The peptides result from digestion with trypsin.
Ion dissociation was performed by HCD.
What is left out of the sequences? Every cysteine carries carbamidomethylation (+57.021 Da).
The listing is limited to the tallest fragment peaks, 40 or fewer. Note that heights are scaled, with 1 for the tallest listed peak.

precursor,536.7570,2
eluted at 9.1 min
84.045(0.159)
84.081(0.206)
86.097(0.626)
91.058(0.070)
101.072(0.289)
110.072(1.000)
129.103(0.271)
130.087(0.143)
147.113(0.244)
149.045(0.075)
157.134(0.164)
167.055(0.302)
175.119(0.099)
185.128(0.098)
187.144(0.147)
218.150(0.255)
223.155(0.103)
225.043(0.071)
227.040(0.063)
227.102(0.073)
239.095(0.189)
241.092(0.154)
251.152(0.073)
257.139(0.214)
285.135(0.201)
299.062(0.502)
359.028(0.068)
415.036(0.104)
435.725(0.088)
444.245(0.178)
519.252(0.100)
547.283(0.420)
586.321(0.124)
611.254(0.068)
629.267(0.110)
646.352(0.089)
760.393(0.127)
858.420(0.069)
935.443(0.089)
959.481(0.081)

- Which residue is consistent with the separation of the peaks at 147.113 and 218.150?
  Gap: 71.037 | Match: alanine (A) | Residue mass: 71.037

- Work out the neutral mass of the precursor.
  Result 1071.499 Da; calc: (m/z − 1.00728) × 2.

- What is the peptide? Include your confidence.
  {"HFENTPEAK": "99%"}

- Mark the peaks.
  [(147.113, "y1"), (218.150, "y2"), (444.245, "y4"), (935.443, "y8"), (285.135, "b2"), (629.267, "b5"), (129.103, "y1-H2O"), (130.087, "y1-NH3"), (611.254, "b5-H2O"), (257.139, "a2"), (84.045, "E-H2O immonium"), (84.081, "K-NH3 immonium"), (110.072, "H immonium")]

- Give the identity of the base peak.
  The m/z 110.072 peak is H immonium, meaning the immonium ion of histidine.

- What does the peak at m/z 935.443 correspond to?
  Ion y8 is the peak at m/z 935.443: the last 8 residues (FENTPEAK), charge 1+.